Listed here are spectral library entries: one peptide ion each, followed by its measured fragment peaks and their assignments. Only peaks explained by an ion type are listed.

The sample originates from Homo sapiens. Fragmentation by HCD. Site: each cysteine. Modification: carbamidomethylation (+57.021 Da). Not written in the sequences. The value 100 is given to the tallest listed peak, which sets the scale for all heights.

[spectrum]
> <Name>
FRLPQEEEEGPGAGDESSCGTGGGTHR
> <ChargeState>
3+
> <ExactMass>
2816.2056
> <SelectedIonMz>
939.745
m/z | 相対強度 [%] | 帰属
304.176 | 16 | b2
495.216 | 20 | y10 2+
538.727 | 25 | y11 2+
584.291 | 69 | y6
603.251 | 14 | y12 2+
689.276 | 46 | y14 2+
720.838 | 22 | b13 2+
742.355 | 72 | y8
771.419 | 17 | b6
801.833 | 52 | y17 2+
821.329 | 14 | y18-H2O 2+
830.338 | 71 | y18 2+
902.391 | 25 | y9
933.743 | 48 | parent-H2O 3+
934.078 | 100 | parent-NH3 3+
989.421 | 44 | y10
1029.500 | 21 | b8
1076.442 | 51 | y11
1158.545 | 65 | b9
1215.567 | 72 | b10
1320.518 | 17 | y13
1377.548 | 66 | y14
Confidence: confident, 99%

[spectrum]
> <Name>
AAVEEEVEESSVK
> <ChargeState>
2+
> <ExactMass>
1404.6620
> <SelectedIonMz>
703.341
m/z | 相対強度 [%] | 帰属
102.055 | 8 | E immonium
115.087 | 28 | a2
129.103 | 38 | y1-H2O
130.086 | 8 | y1-NH3
143.082 | 55 | b2
147.113 | 32 | y1
201.123 | 46 | VE-CO internal
229.118 | 74 | VE internal
241.081 | 16 | EE-H2O internal
242.150 | 56 | b3
246.182 | 7 | y2
259.092 | 32 | EE internal
333.213 | 22 | y3
343.197 | 9 | a4
358.159 | 29 | VEE internal
370.122 | 7 | EEE-H2O internal
371.191 | 25 | b4
388.134 | 8 | EEE internal
420.244 | 28 | y4
487.205 | 6 | VEEE internal
500.235 | 8 | b5
549.288 | 45 | y5
629.277 | 19 | b6
632.297 | 6 | y11 2+
678.333 | 68 | y6
777.395 | 53 | y7
888.424 | 8 | y8-H2O
906.442 | 67 | y8
1035.485 | 100 | y9
1146.513 | 19 | y10-H2O
1164.526 | 90 | y10
Confidence: confident, 99%

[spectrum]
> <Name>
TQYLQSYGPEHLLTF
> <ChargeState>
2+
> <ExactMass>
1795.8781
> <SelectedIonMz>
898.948
m/z | 相対強度 [%] | 帰属
136.076 | 12 | Y immonium
166.086 | 5 | y1
187.144 | 3 | LT-CO internal
202.117 | 4 | a2
212.104 | 3 | b2-H2O
215.138 | 4 | LT internal
230.113 | 100 | b2
242.149 | 3 | LQ internal
249.160 | 10 | YL-CO internal
251.151 | 4 | HL internal
267.134 | 15 | y2
277.154 | 4 | YL internal
375.165 | 4 | b3-H2O
393.177 | 59 | b3
405.215 | 9 | QYL internal
421.184 | 4 | GPEH internal
478.265 | 5 | a4
506.267 | 11 | b4
590.328 | 3 | PEHLL internal
630.358 | 6 | y5
856.455 | 5 | y7
913.479 | 19 | y8
1076.530 | 14 | y9
1145.556 | 4 | y10-H2O
1163.567 | 30 | y10
1274.620 | 21 | y11-NH3
1291.630 | 12 | y11
1404.722 | 5 | y12
1405.724 | 5 | y12 isotope
1567.782 | 15 | y13
Confidence: confident, 99%

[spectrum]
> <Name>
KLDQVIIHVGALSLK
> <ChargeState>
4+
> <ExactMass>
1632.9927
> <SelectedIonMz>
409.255
m/z | 相対強度 [%] | 帰属
110.071 | 32 | H immonium
129.102 | 29 | y1-H2O
130.086 | 14 | y1-NH3
147.113 | 25 | y1
209.139 | 13 | HV-CO internal
223.154 | 6 | IH-CO internal
237.134 | 14 | HV internal
242.185 | 7 | b2
244.092 | 7 | DQ internal
251.150 | 30 | IH internal
260.196 | 11 | y2
339.202 | 9 | b3-H2O
347.228 | 26 | y3
350.218 | 10 | IHV internal
357.212 | 13 | b3
364.233 | 25 | IIH internal
412.752 | 100 | y8 2+
460.312 | 5 | y4
463.303 | 6 | VIIH internal
465.775 | 5 | b8-NH3 2+
467.260 | 5 | b4-H2O
468.244 | 27 | b4-NH3
469.298 | 28 | y9 2+
474.287 | 5 | b8 2+
485.271 | 27 | b4
525.837 | 26 | y10 2+
543.817 | 6 | b10-NH3 2+
556.342 | 7 | a5
567.314 | 9 | b5-NH3
579.334 | 4 | b11-NH3 2+
584.339 | 19 | b5
588.370 | 56 | y6
687.438 | 57 | y7
824.497 | 32 | y8
Confidence: confident, 99%

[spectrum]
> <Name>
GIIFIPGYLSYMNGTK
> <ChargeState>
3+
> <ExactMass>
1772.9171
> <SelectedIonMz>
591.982
m/z | 相対強度 [%] | 帰属
129.102 | 6 | y1-H2O
136.076 | 55 | Y immonium
143.118 | 58 | a2
147.113 | 11 | y1
155.081 | 20 | PG internal
171.113 | 21 | b2
173.128 | 5 | LS-CO internal
201.124 | 7 | LS internal
233.165 | 27 | IF-CO internal
261.159 | 34 | IF internal
284.198 | 23 | b3
305.181 | 7 | y3
318.147 | 31 | PGY internal
402.198 | 5 | y4-NH3
419.222 | 21 | y4
431.264 | 17 | b4
533.232 | 4 | y5-NH3
550.265 | 36 | y5
606.789 | 5 | y11-H2O 2+
615.796 | 27 | y11 2+
698.424 | 5 | b7
713.328 | 41 | y6
800.358 | 100 | y7
861.489 | 13 | b8
913.444 | 21 | y8
1076.498 | 11 | y9
1133.522 | 16 | y10
1230.583 | 20 | y11
Confidence: confident, 99%